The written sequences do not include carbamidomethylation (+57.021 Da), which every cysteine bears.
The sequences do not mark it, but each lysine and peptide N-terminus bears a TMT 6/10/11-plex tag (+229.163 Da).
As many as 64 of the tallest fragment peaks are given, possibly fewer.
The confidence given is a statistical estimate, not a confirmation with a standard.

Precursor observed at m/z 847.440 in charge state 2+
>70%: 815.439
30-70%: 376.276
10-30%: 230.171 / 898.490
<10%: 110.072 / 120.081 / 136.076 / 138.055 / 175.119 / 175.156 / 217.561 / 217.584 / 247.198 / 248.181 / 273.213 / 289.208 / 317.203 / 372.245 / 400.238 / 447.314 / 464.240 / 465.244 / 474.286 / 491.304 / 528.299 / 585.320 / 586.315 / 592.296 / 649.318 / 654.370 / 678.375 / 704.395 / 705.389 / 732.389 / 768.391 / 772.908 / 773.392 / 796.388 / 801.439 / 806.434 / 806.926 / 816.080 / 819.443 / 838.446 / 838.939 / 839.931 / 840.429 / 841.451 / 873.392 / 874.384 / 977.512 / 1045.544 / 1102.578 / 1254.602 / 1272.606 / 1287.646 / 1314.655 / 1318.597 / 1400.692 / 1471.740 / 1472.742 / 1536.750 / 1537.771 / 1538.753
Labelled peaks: 376.276: y1 +K | 491.304: y2 +D | 654.370: y3 +Y | 801.439: y4 +F | 898.490: y5 +P | 1045.544: y6 +F | 1102.578: y7 +G | 317.203: b1 +S | 464.240: b2 +M[+15.9949] | 592.296: b3 +Q | 649.318: b4 +G | 796.388: b5 +F | 1318.597: b9 | 400.238: b2-CH4SO | 528.299: b3-CH4SO | 585.320: b4-CH4SO | 732.389: b5-CH4SO | 1254.602: b9-CH4SO | 289.208: a1 | 768.391: a5 | 815.439: p-CH4SO 2+ | 120.081: imm F | 136.076: imm Y | 230.171: intact tag
Putative IDs:
* SM[+15.9949]QGFPFYDK | 99%
Modifications: oxidation on M2; Formula: C73[13C]8H118N14[15N]2O21S; Monoisotopic mass: 1692.8587 Da; Explained intensity: 71%; Source protein: U1 small nuclear ribonucleoprotein A (Snrpa, A0A9K3Y6T2); Residues: 71-80; Taxon: Rattus norvegicus; Order not fixed by the main ion series: none

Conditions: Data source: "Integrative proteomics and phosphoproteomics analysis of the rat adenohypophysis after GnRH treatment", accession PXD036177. organism=Rattus norvegicus. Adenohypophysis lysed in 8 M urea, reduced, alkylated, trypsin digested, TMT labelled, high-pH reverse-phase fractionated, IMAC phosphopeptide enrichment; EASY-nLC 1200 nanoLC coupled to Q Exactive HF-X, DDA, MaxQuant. Conditions of this sample: material: adenohypophysis; multiplexed conditions: negative control and GnRH (gonadorelin) treated. Digestion protease: trypsin. Fragmentation technique: HCD.